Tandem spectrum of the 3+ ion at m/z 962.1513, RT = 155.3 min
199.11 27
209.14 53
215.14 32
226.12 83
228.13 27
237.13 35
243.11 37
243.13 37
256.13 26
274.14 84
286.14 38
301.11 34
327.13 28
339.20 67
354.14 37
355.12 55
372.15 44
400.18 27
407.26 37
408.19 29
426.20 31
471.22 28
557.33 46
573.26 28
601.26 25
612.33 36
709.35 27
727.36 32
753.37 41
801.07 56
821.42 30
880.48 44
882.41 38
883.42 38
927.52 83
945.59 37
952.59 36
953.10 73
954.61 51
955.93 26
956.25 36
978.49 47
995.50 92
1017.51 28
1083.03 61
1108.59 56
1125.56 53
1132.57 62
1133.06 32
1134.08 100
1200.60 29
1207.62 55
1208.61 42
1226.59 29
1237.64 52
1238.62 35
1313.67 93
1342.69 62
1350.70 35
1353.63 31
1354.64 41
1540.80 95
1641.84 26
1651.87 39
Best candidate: ANGEVFPTLGQETPTPIHDLSASDFLK, probability 90%
Modifications: none
Chemical formula: C129H198N32O43
Explained intensity: 36%
Bond coverage: 12 of 26
Residues the ladder does not order: A1-G3, P7-L9, G10-E12, P14-T15, P16-I17, L20-D24, F25-K27
Peak labels:
b3	243.11
int GEV	286.14
int NGE	301.11
b4-H2O	354.14
b4-NH3	355.12
b4	372.15
int NGEV	400.18
y3	407.26
b5	471.22
b6-NH3	601.26
y15^2	821.42
y8	880.48
y18^2	978.49
y9	995.50
y21-NH3^2	1125.56
y10	1132.57
y21^2	1134.08
y22^2	1207.62
y12	1342.69
y14	1540.80
y15	1641.84

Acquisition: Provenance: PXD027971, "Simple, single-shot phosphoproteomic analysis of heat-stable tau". The study covers Macaca mulatta and Rattus norvegicus. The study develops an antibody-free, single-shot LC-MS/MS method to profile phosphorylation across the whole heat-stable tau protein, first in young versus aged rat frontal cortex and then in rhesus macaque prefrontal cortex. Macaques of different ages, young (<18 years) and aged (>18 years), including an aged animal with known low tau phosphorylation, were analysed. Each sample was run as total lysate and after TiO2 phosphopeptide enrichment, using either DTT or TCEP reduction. The sample: material: dorsolateral prefrontal cortex; time: 25.3 years of age; age group: aged; extract: heat-stable fraction, total lysate (unenriched). Digested with trypsin. What were the spectra measured on? Q Exactive.